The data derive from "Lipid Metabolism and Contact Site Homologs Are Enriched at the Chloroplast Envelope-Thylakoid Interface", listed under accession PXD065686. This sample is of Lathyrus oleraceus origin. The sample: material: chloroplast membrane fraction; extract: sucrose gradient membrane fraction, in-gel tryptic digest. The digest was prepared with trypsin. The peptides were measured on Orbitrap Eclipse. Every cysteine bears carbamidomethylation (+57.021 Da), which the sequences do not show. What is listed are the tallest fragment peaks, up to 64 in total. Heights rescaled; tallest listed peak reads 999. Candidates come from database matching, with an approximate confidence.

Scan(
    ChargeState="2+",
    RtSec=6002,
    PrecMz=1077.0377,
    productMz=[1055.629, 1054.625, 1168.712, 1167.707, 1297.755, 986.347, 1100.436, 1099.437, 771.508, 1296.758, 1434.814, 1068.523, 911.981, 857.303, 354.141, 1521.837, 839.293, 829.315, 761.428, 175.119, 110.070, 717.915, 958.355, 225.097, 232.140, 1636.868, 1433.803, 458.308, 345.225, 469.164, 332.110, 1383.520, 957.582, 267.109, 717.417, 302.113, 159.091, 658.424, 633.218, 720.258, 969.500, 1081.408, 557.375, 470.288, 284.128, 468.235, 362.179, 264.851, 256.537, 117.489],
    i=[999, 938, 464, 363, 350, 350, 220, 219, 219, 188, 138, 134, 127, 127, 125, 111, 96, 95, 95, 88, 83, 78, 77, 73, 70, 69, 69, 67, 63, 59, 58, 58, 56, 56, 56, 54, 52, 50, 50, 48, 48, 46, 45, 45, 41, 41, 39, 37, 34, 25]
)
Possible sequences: {"SEDWDSHELPADITVLLGR": "90%"}
PTMs: none
Calculated mass: 2152.0437 Da
Error: +8.0 ppm
Matched intensity: 83%
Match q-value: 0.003
Precursor neutral mass: 2152.061 Da
Fragment ions:
- imm H, 110.070
- imm W, 159.091
- y1, 175.119
- int(SH), 225.097
- y2, 232.140
- int(HE), 267.109
- int(DW), 302.113
- b3, 332.110
- y3, 345.225
- int(SHE), 354.141
- y4, 458.308
- int(DSHE), 469.164
- y9-H2O++, 470.288
- y5, 557.375
- b5, 633.218
- y6, 658.424
- y13++, 717.417
- y13++ M+1, 717.915
- b6, 720.258
- y7, 771.508
- a7, 829.315
- b7-H2O, 839.293
- b7, 857.303
- y9, 957.582
- a8, 958.355
- b8, 986.347
- y10, 1054.625
- y10 M+1, 1055.629
- p-NH3++, 1068.523
- b9-H2O, 1081.408
- b9, 1099.437
- b9 M+1, 1100.436
- y11, 1167.707
- y11 M+1, 1168.712
- y12, 1296.758
- y13, 1433.803